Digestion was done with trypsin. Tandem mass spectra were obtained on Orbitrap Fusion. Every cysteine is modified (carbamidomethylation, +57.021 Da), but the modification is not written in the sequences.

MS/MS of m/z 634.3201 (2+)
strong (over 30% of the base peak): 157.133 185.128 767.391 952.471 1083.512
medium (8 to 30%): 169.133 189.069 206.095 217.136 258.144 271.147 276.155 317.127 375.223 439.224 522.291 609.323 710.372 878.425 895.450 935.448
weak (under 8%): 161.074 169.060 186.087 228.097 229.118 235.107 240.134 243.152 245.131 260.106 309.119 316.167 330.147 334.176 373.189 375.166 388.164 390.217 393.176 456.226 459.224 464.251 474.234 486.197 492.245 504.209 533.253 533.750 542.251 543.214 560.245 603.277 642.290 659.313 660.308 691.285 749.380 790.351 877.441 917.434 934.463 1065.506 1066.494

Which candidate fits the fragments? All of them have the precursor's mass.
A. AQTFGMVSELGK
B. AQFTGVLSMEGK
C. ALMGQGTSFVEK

Best fit: C
Matched b and y ion counts: 0 for A, 1 for B and 13 for C.

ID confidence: 99%
Fragment assignments:
ion	m/z
a2	157.133
internal MG-CO	161.074
b2	185.128
internal GQ	186.087
internal MG	189.069
internal LM-CO	217.136
internal VE	229.118
internal SF	235.107
internal LM	245.131
y2-H2O	258.144
y2	276.155
b3	316.167
internal MGQ	317.127
internal SFV	334.176
b4	373.189
y3	375.223
internal GTSF	393.176
y8-H2O++	439.224
y4	522.291
y10-H2O++	533.253
y10-NH3++	533.750
y5	609.323
b7-NH3	642.290
b7	659.313
y6	710.372
y7-H2O	749.380
y7	767.391
y8-H2O	877.441
y8-NH3	878.425
y8	895.450
y9-H2O	934.463
y9-NH3	935.448
y9	952.471
y10-H2O	1065.506
y10-NH3	1066.494
y10	1083.512